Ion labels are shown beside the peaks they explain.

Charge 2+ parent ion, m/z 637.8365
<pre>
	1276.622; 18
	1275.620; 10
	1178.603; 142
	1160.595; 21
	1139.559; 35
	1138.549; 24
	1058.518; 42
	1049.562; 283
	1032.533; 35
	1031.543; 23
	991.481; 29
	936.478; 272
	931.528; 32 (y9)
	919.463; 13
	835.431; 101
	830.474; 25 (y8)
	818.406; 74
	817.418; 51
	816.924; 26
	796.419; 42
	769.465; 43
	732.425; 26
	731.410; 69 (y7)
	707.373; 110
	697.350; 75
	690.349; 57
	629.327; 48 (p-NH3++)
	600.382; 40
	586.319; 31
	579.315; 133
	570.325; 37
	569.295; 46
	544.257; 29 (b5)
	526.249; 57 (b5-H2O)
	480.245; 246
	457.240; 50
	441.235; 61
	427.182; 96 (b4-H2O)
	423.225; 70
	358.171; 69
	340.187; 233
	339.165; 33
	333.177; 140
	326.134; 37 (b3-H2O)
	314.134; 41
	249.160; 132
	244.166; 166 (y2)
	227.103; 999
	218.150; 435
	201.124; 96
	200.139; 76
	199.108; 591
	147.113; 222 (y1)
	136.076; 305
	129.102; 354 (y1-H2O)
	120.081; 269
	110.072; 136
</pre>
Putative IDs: {"[Acetyl]-ATETVMGSVLPK": "90%"}
Elemental formula: C55H95N13O19S; Calculated monoisotopic mass: 1273.6588 Da; Precursor mass error: -0.3 ppm; Explained intensity: 16%; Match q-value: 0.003; Protein: Zinc finger and SCAN domain containing 22 (Zscan22, Q8BGS5); Neutral mass: 1273.658 Da; Residues the ladder does not order: A1-E3, M6-L10

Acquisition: Organism(s): Mus musculus. The sample: material: nuclear extract; extract: GFP-trap immunoprecipitate. Proteins were proteolysed with trypsin. Setup: Q Exactive HF-X, HCD.